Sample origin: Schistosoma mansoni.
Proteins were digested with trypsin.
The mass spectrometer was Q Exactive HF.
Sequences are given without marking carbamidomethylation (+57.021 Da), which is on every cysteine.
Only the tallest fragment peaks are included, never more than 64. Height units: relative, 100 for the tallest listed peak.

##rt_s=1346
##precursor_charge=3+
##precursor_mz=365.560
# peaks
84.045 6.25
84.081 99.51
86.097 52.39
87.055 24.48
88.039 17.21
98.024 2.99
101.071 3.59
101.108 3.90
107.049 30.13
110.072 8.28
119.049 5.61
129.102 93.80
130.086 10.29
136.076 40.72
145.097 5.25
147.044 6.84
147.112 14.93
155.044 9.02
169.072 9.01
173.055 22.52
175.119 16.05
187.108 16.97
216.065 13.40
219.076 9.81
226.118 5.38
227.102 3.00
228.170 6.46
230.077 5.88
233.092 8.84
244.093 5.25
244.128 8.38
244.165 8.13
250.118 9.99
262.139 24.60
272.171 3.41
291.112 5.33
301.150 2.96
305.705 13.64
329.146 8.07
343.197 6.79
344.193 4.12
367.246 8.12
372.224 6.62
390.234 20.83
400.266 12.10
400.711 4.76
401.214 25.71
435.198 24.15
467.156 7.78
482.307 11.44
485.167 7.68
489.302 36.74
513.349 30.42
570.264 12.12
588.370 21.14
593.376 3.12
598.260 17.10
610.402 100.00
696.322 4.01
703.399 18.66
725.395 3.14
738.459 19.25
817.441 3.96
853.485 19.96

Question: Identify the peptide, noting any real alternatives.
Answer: LKDGAPLRPK
Confidence: 99%

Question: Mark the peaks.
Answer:
147.112,y(1)
244.165,y(2)
400.266,y(3)
513.349,y(4)
610.402,y(5)
305.705,y(5)(2+)
738.459,y(7)
853.485,y(8)
129.102,y(1)-H2O
130.086,y(1)-NH3
593.376,y(5)-NH3
226.118,internal GAP
244.093,internal DGA
301.150,internal KDG
367.246,internal PLR
84.081,Imm-K-NH3
86.097,Imm-L/I
88.039,Imm-D
101.108,Imm-K
Likely co-fragmented peptide: NYNDVVKDK [z=3] - y(2) 262.139, y(3) 390.234, y(4) 489.302, y(5) 588.370, y(6) 703.399, y(7) 817.441